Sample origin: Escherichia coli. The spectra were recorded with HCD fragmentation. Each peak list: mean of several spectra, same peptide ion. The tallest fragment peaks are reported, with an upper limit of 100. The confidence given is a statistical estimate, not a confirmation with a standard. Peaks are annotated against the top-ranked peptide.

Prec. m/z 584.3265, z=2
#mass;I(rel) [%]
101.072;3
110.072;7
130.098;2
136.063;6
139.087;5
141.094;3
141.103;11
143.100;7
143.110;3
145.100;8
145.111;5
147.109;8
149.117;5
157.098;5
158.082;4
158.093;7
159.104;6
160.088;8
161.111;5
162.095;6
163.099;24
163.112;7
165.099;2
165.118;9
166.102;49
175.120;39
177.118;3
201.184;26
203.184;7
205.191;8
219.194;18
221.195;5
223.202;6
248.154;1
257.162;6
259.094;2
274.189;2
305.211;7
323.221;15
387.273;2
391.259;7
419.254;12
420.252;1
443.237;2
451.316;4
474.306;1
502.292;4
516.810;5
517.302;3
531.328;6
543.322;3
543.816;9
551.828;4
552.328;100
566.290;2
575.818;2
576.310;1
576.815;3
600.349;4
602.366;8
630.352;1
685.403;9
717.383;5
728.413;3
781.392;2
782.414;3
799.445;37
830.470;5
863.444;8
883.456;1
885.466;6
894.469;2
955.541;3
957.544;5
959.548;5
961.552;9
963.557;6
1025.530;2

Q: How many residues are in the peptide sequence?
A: It has 8 residues.

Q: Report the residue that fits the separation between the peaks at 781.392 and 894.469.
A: Gap: 113.077 | Match: leucine or isoleucine (L/I) | Residue mass: 113.084

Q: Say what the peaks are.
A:
175.120  y_1
274.189  y_2
387.273  y_3
474.306  y_4
531.328  y_5
602.366  y_6
419.254  b_1
566.290  b_2
781.392  b_5
894.469  b_6
158.093  y_1-NH3
257.162  y_2-NH3
685.403  y_7-CH4SO
502.292  b_2-CH4SO
630.352  b_4-CH4SO
717.383  b_5-CH4SO
830.470  b_6-CH4SO
391.259  a_1
552.328  precursor-CH4SO++
575.818  precursor-NH3++
305.211  whole tag
420.252  b_1 isotope
576.310  precursor-NH3++ isotope

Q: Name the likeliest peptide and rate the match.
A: [+304.2054]-NM[+15.9949]AGSLVR
Est. probability: 99%

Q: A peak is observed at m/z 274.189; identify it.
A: You are looking at y_2 at m/z 274.189, which corresponds to the last 2 residues (VR), charge 1+.